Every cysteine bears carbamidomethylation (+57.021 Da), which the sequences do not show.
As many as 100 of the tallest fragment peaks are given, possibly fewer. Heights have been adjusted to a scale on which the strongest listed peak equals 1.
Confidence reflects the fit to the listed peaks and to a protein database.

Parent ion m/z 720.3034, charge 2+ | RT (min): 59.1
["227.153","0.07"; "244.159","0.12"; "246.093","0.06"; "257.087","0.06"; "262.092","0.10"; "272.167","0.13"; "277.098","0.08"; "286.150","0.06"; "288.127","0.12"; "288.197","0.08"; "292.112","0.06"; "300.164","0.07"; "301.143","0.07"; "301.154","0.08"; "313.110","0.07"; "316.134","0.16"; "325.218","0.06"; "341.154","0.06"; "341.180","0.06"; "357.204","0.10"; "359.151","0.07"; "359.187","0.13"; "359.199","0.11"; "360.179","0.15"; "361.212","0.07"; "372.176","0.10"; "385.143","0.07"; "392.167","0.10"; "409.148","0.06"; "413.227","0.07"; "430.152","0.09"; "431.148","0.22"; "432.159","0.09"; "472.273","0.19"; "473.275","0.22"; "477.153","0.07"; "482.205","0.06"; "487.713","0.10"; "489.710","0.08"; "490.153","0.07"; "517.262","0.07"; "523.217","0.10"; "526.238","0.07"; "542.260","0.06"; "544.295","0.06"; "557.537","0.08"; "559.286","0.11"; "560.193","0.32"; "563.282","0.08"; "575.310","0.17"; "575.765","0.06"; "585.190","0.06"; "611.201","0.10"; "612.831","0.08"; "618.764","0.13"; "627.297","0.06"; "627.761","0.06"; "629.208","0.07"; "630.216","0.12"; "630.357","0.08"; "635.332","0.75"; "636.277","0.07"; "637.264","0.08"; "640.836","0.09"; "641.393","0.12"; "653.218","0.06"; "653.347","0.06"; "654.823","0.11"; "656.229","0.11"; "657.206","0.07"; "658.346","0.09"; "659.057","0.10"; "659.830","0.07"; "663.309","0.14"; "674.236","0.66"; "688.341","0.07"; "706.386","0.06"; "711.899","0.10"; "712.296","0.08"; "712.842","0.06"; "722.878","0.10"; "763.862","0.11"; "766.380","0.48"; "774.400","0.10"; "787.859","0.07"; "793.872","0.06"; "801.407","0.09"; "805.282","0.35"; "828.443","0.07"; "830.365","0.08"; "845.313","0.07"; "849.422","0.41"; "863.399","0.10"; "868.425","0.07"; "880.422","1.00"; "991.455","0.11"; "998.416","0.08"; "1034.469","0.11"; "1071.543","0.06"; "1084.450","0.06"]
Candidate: [Gln->pyro-Glu]-QGFDENMYLDPK, near certain
PTMs: cyclisation to pyroglutamate on the N-terminus
Monoisotopic mass: 1438.6075 Da
Share of listed intensity explained: 43%
Bonds covered: 9 of 11
Precursor neutral mass: 1438.592 Da
Residues whose order the peaks leave open: Q1-G2, P11-K12
Ions assigned: y2 +PK 244.159 | y3 +D 359.187 | y4 +L 472.273 | y5 +Y 635.332 | y6 +M 766.380 | y7 +N 880.422 | y10^2 +FDE 636.277 | b3 +[Gln->pyro-Glu]-QGF 316.134 | b4 +D 431.148 | b5 +E 560.193 | b6 +N 674.236 | b7 +M 805.282 | y3-18 341.180 | y7-17 863.399 | y8-18 991.455 | y10-17^2 627.761 | b6-18 656.229 | b6-17 657.206 | a3 288.127 | int(NMY) 409.148 | int(DENM) 490.153 | int(MYLD) 523.217

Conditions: The peptides result from digestion with trypsin.